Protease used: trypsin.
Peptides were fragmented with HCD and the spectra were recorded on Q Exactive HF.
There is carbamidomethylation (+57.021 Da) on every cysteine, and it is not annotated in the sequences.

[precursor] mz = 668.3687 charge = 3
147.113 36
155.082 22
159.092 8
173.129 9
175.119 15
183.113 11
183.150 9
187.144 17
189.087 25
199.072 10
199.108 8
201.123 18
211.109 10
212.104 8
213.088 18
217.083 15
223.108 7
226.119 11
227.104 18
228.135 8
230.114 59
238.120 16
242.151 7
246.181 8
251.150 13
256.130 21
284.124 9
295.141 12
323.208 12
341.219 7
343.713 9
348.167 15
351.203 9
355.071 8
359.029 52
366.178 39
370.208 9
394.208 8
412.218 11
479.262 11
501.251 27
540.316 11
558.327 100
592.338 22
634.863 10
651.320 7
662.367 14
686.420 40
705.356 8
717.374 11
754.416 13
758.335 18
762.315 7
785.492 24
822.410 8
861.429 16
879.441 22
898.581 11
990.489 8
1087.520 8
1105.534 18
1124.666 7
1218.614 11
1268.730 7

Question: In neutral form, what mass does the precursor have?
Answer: Mass (neutral) 2002.084 Da, computed as (m/z − 1.00728) × 3.

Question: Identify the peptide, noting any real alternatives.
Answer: EVHLQQSGPELVKPGASVK, 99%

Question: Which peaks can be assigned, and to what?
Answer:
147.113,y1
246.181,y2
558.327,y6
686.420,y7
343.713,y7 2+
785.492,y8
898.581,y9
1124.666,y11
1268.730,y13
634.863,y13 2+
366.178,b3
479.262,b4
822.410,b7
879.441,b8
1105.534,b10
1218.614,b11
540.316,y6-H2O
754.416,y15-NH3 2+
211.109,b2-H2O
348.167,b3-H2O
717.374,b6-H2O
861.429,b8-H2O
1087.520,b10-H2O
201.123,a2
662.367,prec-H2O 3+
155.082,int GP
199.108,int PE-CO
226.119,int PGA
227.104,int PE
242.151,int LQ
251.150,int HL
284.124,int GPE
370.208,int LQQ
412.218,int PGASV

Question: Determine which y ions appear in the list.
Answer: y1, y2, y6, y7, y8, y9, y11 and y13.

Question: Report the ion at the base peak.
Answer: Identity of m/z 558.327: y6 - the last 6 residues (PGASVK), charge 1+.

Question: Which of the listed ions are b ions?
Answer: b3, b4, b7, b8, b10 and b11.